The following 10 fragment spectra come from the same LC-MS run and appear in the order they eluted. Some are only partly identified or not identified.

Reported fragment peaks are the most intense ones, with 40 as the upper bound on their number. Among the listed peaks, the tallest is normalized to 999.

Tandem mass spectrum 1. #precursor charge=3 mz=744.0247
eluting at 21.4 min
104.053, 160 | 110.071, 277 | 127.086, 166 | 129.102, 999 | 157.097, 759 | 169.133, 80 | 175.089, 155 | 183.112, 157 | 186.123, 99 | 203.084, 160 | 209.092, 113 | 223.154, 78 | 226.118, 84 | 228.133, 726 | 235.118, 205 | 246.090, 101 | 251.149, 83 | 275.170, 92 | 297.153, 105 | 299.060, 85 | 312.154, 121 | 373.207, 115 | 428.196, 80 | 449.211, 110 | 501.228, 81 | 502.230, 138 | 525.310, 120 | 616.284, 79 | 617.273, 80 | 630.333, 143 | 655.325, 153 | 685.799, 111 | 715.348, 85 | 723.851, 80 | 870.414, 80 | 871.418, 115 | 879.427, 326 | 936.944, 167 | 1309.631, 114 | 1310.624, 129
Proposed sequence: GVAMNPVDHPHGGGNHQHIGKA, fairly confident
Precursor mass error: -3.9 ppm | Explained intensity: 74% | Protein match: Ribosomal 60S subunit protein L2B (DASC09_063810, A0AAV5QVW7) | Protein positions: 201-222 | Termini: one end was not made by the enzyme
Annotated peaks:
104.053, 160 [immonium M] | 110.071, 277 [immonium H] | 127.086, 166 [none] | 129.102, 999 [a2] | 157.097, 759 [b2] | 169.133, 80 [none] | 175.089, 155 [internal AM-CO] | 183.112, 157 [none] | 186.123, 99 [internal GK] | 203.084, 160 [internal AM] | 209.092, 113 [none] | 223.154, 78 [internal HI-CO] | 226.118, 84 [none] | 228.133, 726 [b3] | 235.118, 205 [internal HP] | 246.090, 101 [internal MN] | 251.149, 83 [internal HI] | 275.170, 92 [y3] | 297.153, 105 [none] | 299.060, 85 [none] | 312.154, 121 [internal PVD] | 373.207, 115 [none] | 428.196, 80 [none] | 449.211, 110 [internal PVDH] | 501.228, 81 [b10-NH3²⁺] | 502.230, 138 [none] | 525.310, 120 [y5] | 616.284, 79 [none] | 617.273, 80 [none] | 630.333, 143 [none] | 655.325, 153 [y13²⁺] | 685.799, 111 [none] | 715.348, 85 [y14-NH3²⁺] | 723.851, 80 [y14²⁺] | 870.414, 80 [y17-H2O²⁺] | 871.418, 115 [none] | 879.427, 326 [y17²⁺] | 936.944, 167 [none] | 1309.631, 114 [y13] | 1310.624, 129 [y13 isotope]

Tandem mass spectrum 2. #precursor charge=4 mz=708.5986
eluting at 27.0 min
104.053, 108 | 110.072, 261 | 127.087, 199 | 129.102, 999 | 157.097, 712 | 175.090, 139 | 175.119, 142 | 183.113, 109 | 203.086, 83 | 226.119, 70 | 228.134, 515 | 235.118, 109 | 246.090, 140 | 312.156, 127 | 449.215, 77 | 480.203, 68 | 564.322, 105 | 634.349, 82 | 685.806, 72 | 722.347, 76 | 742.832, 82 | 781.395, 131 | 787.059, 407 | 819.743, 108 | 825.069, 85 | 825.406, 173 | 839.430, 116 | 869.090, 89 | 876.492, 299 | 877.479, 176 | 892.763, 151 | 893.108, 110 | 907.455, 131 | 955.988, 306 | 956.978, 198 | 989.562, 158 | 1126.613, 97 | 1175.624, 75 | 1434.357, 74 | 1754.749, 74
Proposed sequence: GVAMNPVDHPHGGGNHQHIGK[+57.0215]ASTISR, tentative
Annotated peaks:
104.053, 108 [immonium M] | 110.072, 261 [immonium H] | 127.087, 199 [none] | 129.102, 999 [a2] | 157.097, 712 [b2] | 175.090, 139 [internal AM-CO] | 175.119, 142 [y1] | 183.113, 109 [none] | 203.086, 83 [internal AM] | 226.119, 70 [none] | 228.134, 515 [b3] | 235.118, 109 [internal HP] | 246.090, 140 [internal MN] | 312.156, 127 [internal PVD] | 449.215, 77 [internal PVDH] | 480.203, 68 [none] | 564.322, 105 [none] | 634.349, 82 [y6] | 685.806, 72 [none] | 722.347, 76 [none] | 742.832, 82 [none] | 781.395, 131 [none] | 787.059, 407 [y22³⁺] | 819.743, 108 [none] | 825.069, 85 [y23³⁺] | 825.406, 173 [y23³⁺ isotope] | 839.430, 116 [none] | 869.090, 89 [none] | 876.492, 299 [y8] | 877.479, 176 [none] | 892.763, 151 [none] | 893.108, 110 [none] | 907.455, 131 [y17²⁺] | 955.988, 306 [y18²⁺] | 956.978, 198 [none] | 989.562, 158 [y9] | 1126.613, 97 [y10] | 1175.624, 75 [none] | 1434.357, 74 [none] | 1754.749, 74 [none]

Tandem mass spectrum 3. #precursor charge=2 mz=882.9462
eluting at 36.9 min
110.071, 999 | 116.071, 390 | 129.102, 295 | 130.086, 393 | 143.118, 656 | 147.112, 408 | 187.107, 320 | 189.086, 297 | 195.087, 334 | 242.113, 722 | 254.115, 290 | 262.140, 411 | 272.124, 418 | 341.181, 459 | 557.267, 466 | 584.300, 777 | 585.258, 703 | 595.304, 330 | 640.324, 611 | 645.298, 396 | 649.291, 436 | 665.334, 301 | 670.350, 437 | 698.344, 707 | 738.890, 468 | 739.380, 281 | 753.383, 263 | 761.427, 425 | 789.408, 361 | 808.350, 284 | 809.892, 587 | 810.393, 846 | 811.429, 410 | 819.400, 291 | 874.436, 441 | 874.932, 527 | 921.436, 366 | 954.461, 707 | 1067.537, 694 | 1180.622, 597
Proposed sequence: STTTGHLIYK[+14.0157]C[+57.0215]GGIDK, tentative
Annotated peaks:
110.071, 999 [immonium H] | 116.071, 390 [none] | 129.102, 295 [y1-H2O] | 130.086, 393 [y1-NH3] | 143.118, 656 [none] | 147.112, 408 [y1] | 187.107, 320 [none] | 189.086, 297 [b2] | 195.087, 334 [internal GH] | 242.113, 722 [none] | 254.115, 290 [none] | 262.140, 411 [y2] | 272.124, 418 [b3-H2O] | 341.181, 459 [none] | 557.267, 466 [a6] | 584.300, 777 [none] | 585.258, 703 [b6] | 595.304, 330 [none] | 640.324, 611 [none] | 645.298, 396 [none] | 649.291, 436 [y6] | 665.334, 301 [none] | 670.350, 437 [a7] | 698.344, 707 [b7] | 738.890, 468 [none] | 739.380, 281 [none] | 753.383, 263 [none] | 761.427, 425 [none] | 789.408, 361 [none] | 808.350, 284 [none] | 809.892, 587 [b15²⁺] | 810.393, 846 [b15²⁺ isotope] | 811.429, 410 [b8] | 819.400, 291 [none] | 874.436, 441 [parent-NH3²⁺] | 874.932, 527 [parent-NH3²⁺ isotope] | 921.436, 366 [none] | 954.461, 707 [y8] | 1067.537, 694 [y9] | 1180.622, 597 [y10]

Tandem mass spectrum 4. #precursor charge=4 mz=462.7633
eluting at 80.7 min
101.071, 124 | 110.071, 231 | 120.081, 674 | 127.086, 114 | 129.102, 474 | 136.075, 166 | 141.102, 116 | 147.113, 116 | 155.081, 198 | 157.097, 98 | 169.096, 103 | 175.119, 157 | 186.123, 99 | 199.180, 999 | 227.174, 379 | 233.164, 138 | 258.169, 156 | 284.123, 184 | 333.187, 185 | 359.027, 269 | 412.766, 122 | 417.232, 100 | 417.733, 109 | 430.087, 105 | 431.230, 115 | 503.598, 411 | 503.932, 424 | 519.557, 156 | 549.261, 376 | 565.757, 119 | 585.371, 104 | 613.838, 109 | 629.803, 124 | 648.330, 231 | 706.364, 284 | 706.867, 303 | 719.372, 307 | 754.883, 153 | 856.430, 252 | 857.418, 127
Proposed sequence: LILPGELAK[+57.0215]HAVSEGTR, leaning
Annotated peaks:
101.071, 124 [none] | 110.071, 231 [immonium H] | 120.081, 674 [none] | 127.086, 114 [internal PG-CO] | 129.102, 474 [none] | 136.075, 166 [none] | 141.102, 116 [none] | 147.113, 116 [none] | 155.081, 198 [internal PG] | 157.097, 98 [none] | 169.096, 103 [none] | 175.119, 157 [y1] | 186.123, 99 [none] | 199.180, 999 [a2] | 227.174, 379 [b2] | 233.164, 138 [none] | 258.169, 156 [none] | 284.123, 184 [internal PGE] | 333.187, 185 [y3] | 359.027, 269 [none] | 412.766, 122 [none] | 417.232, 100 [none] | 417.733, 109 [none] | 430.087, 105 [none] | 431.230, 115 [none] | 503.598, 411 [y14³⁺] | 503.932, 424 [y14³⁺ isotope] | 519.557, 156 [none] | 549.261, 376 [y5] | 565.757, 119 [none] | 585.371, 104 [none] | 613.838, 109 [none] | 629.803, 124 [none] | 648.330, 231 [y6] | 706.364, 284 [y13²⁺] | 706.867, 303 [y13²⁺ isotope] | 719.372, 307 [y7] | 754.883, 153 [y14²⁺] | 856.430, 252 [y8] | 857.418, 127 [none]

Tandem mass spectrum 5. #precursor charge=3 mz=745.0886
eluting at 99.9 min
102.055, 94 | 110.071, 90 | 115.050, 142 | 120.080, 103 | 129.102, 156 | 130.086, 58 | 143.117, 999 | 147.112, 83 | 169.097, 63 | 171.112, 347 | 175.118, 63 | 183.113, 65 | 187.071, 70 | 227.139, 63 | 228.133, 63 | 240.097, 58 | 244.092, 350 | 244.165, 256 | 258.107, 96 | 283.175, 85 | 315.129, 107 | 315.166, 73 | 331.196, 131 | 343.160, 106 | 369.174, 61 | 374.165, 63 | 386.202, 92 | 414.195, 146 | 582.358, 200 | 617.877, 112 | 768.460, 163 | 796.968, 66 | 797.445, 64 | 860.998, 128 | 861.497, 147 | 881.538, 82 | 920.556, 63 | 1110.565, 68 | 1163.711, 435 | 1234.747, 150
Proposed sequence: AVGGEVGASSALAPK[+57.0215]IGPLGLSPK, leaning
Annotated peaks:
102.055, 94 [immonium E] | 110.071, 90 [none] | 115.050, 142 [internal GG] | 120.080, 103 [none] | 129.102, 156 [y1-H2O] | 130.086, 58 [y1-NH3] | 143.117, 999 [a2] | 147.112, 83 [y1] | 169.097, 63 [internal AP] | 171.112, 347 [b2] | 175.118, 63 [none] | 183.113, 65 [none] | 187.071, 70 [internal GE] | 227.139, 63 [y2-NH3] | 228.133, 63 [b3] | 240.097, 58 [none] | 244.092, 350 [internal GGE] | 244.165, 256 [y2] | 258.107, 96 [none] | 283.175, 85 [internal PK[+57.0215]] | 315.129, 107 [none] | 315.166, 73 [internal VGAS] | 331.196, 131 [y3] | 343.160, 106 [internal VGGE] | 369.174, 61 [none] | 374.165, 63 [none] | 386.202, 92 [a5] | 414.195, 146 [b5] | 582.358, 200 [y11²⁺] | 617.877, 112 [y12²⁺] | 768.460, 163 [y8] | 796.968, 66 [y16²⁺] | 797.445, 64 [none] | 860.998, 128 [y18²⁺] | 861.497, 147 [y18²⁺ isotope] | 881.538, 82 [y9] | 920.556, 63 [none] | 1110.565, 68 [none] | 1163.711, 435 [y11] | 1234.747, 150 [y12]

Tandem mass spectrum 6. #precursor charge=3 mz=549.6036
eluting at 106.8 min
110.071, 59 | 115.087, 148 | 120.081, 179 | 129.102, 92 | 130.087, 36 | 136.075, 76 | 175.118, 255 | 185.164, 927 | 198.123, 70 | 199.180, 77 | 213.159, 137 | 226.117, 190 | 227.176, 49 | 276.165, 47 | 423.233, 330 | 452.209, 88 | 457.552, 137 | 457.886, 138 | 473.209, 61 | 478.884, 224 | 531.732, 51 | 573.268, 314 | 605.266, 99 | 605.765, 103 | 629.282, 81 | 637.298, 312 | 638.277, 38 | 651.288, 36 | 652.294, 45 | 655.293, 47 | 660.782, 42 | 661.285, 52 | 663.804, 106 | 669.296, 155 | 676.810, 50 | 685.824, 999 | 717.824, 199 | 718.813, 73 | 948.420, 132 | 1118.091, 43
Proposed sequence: VIPQFM[+15.9949]LQGGDFTR and a sodium ion in place of a proton (+21.982 Da), position not fixed by the fragments, fairly confident
Protein match: Peptidyl-prolyl cis-trans isomerase (DASC09_021490, A0AAV5QJB2) | Protein positions: 54-67
Annotated peaks:
110.071, 59 [none] | 115.087, 148 [none] | 120.081, 179 [immonium F] | 129.102, 92 [none] | 130.087, 36 [none] | 136.075, 76 [none] | 175.118, 255 [y1] | 185.164, 927 [a2] | 198.123, 70 [none] | 199.180, 77 [none] | 213.159, 137 [b2] | 226.117, 190 [none] | 227.176, 49 [none] | 276.165, 47 [y2] | 423.233, 330 [y3] | 452.209, 88 [none] | 457.552, 137 [none] | 457.886, 138 [none] | 473.209, 61 [none] | 478.884, 224 [y12³⁺] | 531.732, 51 [y9²⁺] | 573.268, 314 [y10-CH4SO²⁺] | 605.266, 99 [y10²⁺] | 605.765, 103 [y10²⁺ isotope] | 629.282, 81 [none] | 637.298, 312 [y11-CH4SO²⁺] | 638.277, 38 [none] | 651.288, 36 [none] | 652.294, 45 [none] | 655.293, 47 [none] | 660.782, 42 [y11-NH3²⁺] | 661.285, 52 [y11-NH3²⁺ isotope] | 663.804, 106 [none] | 669.296, 155 [y11²⁺] | 676.810, 50 [none] | 685.824, 999 [y12-CH4SO²⁺] | 717.824, 199 [y12²⁺] | 718.813, 73 [none] | 948.420, 132 [none] | 1118.091, 43 [none]

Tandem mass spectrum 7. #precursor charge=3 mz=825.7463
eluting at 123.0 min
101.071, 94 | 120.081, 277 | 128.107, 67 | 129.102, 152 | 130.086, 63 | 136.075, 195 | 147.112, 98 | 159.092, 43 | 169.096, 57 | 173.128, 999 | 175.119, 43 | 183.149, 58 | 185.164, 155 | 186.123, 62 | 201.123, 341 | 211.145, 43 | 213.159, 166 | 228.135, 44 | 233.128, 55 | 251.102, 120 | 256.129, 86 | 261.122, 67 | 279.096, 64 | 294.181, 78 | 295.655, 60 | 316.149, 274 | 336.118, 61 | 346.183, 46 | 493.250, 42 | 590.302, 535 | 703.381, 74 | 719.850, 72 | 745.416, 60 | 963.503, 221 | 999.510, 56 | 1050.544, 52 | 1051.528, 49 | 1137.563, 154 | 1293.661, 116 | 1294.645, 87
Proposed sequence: TVDYGFGAVSK[+57.0215]GVSSPYLPFGGGR, doubtful
Annotated peaks:
101.071, 94 [none] | 120.081, 277 [immonium F] | 128.107, 67 [none] | 129.102, 152 [none] | 130.086, 63 [none] | 136.075, 195 [immonium Y] | 147.112, 98 [none] | 159.092, 43 [none] | 169.096, 57 [none] | 173.128, 999 [a2] | 175.119, 43 [y1] | 183.149, 58 [internal LP-CO] | 185.164, 155 [none] | 186.123, 62 [none] | 201.123, 341 [b2] | 211.145, 43 [internal LP] | 213.159, 166 [none] | 228.135, 44 [internal GAV] | 233.128, 55 [internal PY-CO] | 251.102, 120 [internal DY-CO] | 256.129, 86 [none] | 261.122, 67 [internal PY] | 279.096, 64 [internal DY] | 294.181, 78 [none] | 295.655, 60 [y6²⁺] | 316.149, 274 [b3] | 336.118, 61 [internal DYG] | 346.183, 46 [y4] | 493.250, 42 [y5] | 590.302, 535 [y6] | 703.381, 74 [y7] | 719.850, 72 [none] | 745.416, 60 [none] | 963.503, 221 [y9] | 999.510, 56 [none] | 1050.544, 52 [y10] | 1051.528, 49 [none] | 1137.563, 154 [y11] | 1293.661, 116 [y13] | 1294.645, 87 [none]

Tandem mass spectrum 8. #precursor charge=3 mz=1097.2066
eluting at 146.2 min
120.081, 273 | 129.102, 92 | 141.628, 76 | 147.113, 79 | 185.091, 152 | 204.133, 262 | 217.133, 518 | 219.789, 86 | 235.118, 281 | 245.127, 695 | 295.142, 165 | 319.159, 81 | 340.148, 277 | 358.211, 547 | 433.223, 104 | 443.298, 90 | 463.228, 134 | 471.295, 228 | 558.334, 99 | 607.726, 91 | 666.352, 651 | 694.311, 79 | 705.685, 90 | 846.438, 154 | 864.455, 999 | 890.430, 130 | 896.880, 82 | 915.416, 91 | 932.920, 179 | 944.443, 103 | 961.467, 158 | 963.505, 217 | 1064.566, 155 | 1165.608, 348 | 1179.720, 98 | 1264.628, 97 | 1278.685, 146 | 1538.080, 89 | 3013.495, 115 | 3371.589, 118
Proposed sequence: PFLLSM[+15.9949]ANAGPDTNGSQFFITTVPTPHLDGK, fairly confident
Precursor mass error: -4.4 ppm | Explained intensity: 76% | Protein match: peptidylprolyl isomerase (DASC09_007660, A0AAV5QFD7) | Protein positions: 104-134
Annotated peaks:
120.081, 273 [immonium F] | 129.102, 92 [y1-H2O] | 141.628, 76 [none] | 147.113, 79 [y1] | 185.091, 152 [none] | 204.133, 262 [y2] | 217.133, 518 [a2] | 219.789, 86 [none] | 235.118, 281 [internal PH] | 245.127, 695 [b2] | 295.142, 165 [internal FF] | 319.159, 81 [y3] | 340.148, 277 [none] | 358.211, 547 [b3] | 433.223, 104 [none] | 443.298, 90 [a4] | 463.228, 134 [internal PHLD] | 471.295, 228 [b4] | 558.334, 99 [b5] | 607.726, 91 [none] | 666.352, 651 [y6] | 694.311, 79 [none] | 705.685, 90 [none] | 846.438, 154 [y8-H2O] | 864.455, 999 [y8] | 890.430, 130 [b8] | 896.880, 82 [none] | 915.416, 91 [none] | 932.920, 179 [none] | 944.443, 103 [b9-NH3] | 961.467, 158 [b9] | 963.505, 217 [none] | 1064.566, 155 [y10] | 1165.608, 348 [y11] | 1179.720, 98 [none] | 1264.628, 97 [none] | 1278.685, 146 [y12] | 1538.080, 89 [none] | 3013.495, 115 [none] | 3371.589, 118 [none]

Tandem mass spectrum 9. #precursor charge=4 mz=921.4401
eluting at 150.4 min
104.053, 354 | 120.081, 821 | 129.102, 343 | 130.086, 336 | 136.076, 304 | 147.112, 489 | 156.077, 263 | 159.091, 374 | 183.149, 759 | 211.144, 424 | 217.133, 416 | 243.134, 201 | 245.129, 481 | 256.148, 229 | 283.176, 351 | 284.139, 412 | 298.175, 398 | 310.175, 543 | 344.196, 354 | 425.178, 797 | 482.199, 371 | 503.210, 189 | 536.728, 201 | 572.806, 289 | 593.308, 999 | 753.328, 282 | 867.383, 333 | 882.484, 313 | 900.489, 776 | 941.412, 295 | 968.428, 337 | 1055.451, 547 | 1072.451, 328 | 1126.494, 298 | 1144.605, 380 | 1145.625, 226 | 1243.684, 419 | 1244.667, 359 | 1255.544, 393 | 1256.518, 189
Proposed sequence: VGFNPK[+57.0215]TVPFVPISGWNGDNMIEASTNC[+57.0215]PWYK, doubtful
Annotated peaks:
104.053, 354 [immonium M] | 120.081, 821 [immonium F] | 129.102, 343 [a2] | 130.086, 336 [y1-NH3] | 136.076, 304 [immonium Y] | 147.112, 489 [y1] | 156.077, 263 [none] | 159.091, 374 [immonium W] | 183.149, 759 [internal PI-CO] | 211.144, 424 [internal PI] | 217.133, 416 [internal PF-CO] | 243.134, 201 [internal IE] | 245.129, 481 [internal PF] | 256.148, 229 [none] | 283.176, 351 [internal PK[+57.0215]] | 284.139, 412 [internal PW] | 298.175, 398 [internal TVP] | 310.175, 543 [y2] | 344.196, 354 [internal VPF] | 425.178, 797 [none] | 482.199, 371 [none] | 503.210, 189 [none] | 536.728, 201 [none] | 572.806, 289 [b10²⁺] | 593.308, 999 [y4] | 753.328, 282 [y5] | 867.383, 333 [y6] | 882.484, 313 [b8-H2O] | 900.489, 776 [b8] | 941.412, 295 [y16-H2O²⁺] | 968.428, 337 [y7] | 1055.451, 547 [y8] | 1072.451, 328 [none] | 1126.494, 298 [y9] | 1144.605, 380 [b10] | 1145.625, 226 [none] | 1243.684, 419 [b11] | 1244.667, 359 [none] | 1255.544, 393 [y10] | 1256.518, 189 [none]

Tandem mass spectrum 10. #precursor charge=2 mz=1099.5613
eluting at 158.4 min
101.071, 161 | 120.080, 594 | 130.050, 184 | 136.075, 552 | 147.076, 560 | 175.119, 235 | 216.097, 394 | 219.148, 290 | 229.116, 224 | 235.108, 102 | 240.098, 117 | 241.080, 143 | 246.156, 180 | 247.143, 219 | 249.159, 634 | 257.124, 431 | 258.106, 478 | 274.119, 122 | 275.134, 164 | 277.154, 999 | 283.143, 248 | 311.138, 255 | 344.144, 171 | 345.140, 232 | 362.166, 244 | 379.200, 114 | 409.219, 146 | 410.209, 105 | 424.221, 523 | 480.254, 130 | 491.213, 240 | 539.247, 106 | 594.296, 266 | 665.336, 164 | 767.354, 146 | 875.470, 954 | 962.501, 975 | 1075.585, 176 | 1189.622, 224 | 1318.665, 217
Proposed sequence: IYFVQ[+0.9840]DIENLSPLANAYAR, leaning; else IYFVQDIENLSPLANAYAR via the M+1 peak, doubtful
Either deamidation, or the instrument picked a heavier isotope.
Protein match: Bifunctional phosphoribosylaminoimidazolecarboxamide formyltransferase/IMP cyclohydrolase (DASC09_018750, A0AAV5QJJ6) | Protein positions: 283-301
Annotated peaks under the best match:
101.071, 161 [none] | 120.080, 594 [immonium F] | 130.050, 184 [none] | 136.075, 552 [immonium Y] | 147.076, 560 [none] | 175.119, 235 [y1] | 216.097, 394 [none] | 219.148, 290 [internal FV-CO] | 229.116, 224 [internal VQ[+0.9840]] | 235.108, 102 [internal AY] | 240.098, 117 [none] | 241.080, 143 [none] | 246.156, 180 [y2] | 247.143, 219 [internal FV] | 249.159, 634 [a2] | 257.124, 431 [internal ANA] | 258.106, 478 [none] | 274.119, 122 [none] | 275.134, 164 [none] | 277.154, 999 [b2] | 283.143, 248 [internal YF-CO] | 311.138, 255 [internal YF] | 344.144, 171 [internal VQ[+0.9840]D] | 345.140, 232 [none] | 362.166, 244 [none] | 379.200, 114 [none] | 409.219, 146 [y3] | 410.209, 105 [none] | 424.221, 523 [b3] | 480.254, 130 [y4] | 491.213, 240 [internal FVQ[+0.9840]D] | 539.247, 106 [internal YFVQ[+0.9840]] | 594.296, 266 [y5] | 665.336, 164 [y6] | 767.354, 146 [b6] | 875.470, 954 [y8] | 962.501, 975 [y9] | 1075.585, 176 [y10] | 1189.622, 224 [y11] | 1318.665, 217 [y12]

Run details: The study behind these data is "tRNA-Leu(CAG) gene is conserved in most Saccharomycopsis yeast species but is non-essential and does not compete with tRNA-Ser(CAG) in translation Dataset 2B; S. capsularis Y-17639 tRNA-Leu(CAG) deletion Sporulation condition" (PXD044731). The sample originates from Saccharomycopsis capsularis. Experimental condition: strain: NRRL Y-17639; genotype: tRNA-Leu(CAG) deletion; material: cells; treatment: sporulation condition; medium: YM agar; time: 24 days at 25 °C. For digestion, trypsin was used. Instrument: Q Exactive (fragmentation by HCD).